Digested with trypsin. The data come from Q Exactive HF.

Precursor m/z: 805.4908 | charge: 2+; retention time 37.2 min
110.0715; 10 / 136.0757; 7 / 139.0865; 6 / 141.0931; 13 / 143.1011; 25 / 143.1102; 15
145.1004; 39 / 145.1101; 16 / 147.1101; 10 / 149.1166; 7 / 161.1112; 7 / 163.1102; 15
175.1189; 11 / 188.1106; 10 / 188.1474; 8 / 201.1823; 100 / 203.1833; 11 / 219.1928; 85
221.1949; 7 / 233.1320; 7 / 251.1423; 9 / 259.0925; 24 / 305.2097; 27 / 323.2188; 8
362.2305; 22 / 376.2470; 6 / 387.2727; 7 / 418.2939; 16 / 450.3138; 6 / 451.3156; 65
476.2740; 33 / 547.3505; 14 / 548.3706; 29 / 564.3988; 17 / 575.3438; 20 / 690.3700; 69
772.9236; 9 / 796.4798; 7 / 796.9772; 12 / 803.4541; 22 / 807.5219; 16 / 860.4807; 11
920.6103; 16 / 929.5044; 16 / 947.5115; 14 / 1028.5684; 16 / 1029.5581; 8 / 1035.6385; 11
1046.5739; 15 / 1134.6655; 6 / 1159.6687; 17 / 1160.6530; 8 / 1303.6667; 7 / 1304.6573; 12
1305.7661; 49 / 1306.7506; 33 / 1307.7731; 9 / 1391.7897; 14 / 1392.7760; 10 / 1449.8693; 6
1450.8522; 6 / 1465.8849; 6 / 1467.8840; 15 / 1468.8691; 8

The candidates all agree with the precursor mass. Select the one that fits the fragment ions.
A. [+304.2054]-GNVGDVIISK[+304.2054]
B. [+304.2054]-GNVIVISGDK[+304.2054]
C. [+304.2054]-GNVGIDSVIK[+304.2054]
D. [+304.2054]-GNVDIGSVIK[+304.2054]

Answer: D ([+304.2054]-GNVDIGSVIK[+304.2054]). Matched ions (b and y): 6 for A, 6 for B, 10 for C and 14 for D.

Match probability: 99%
Fragment assignments:
- b4, 690.3700
- y1, 451.3156
- b2, 476.2740
- intact tag, 305.2097
- b1, 362.2305
- b5, 803.4541
- b3, 575.3438
- y2, 564.3988
- b9, 1159.6687
- y5, 807.5219
- y6, 920.6103
- b7-H2O, 929.5044
- b8-H2O, 1028.5684
- b8, 1046.5739
- b7, 947.5115
- a3, 547.3505
- parent-NH3²⁺, 796.9772
- b6, 860.4807
- y7, 1035.6385
- b8-NH3, 1029.5581
- parent-H2O²⁺, 796.4798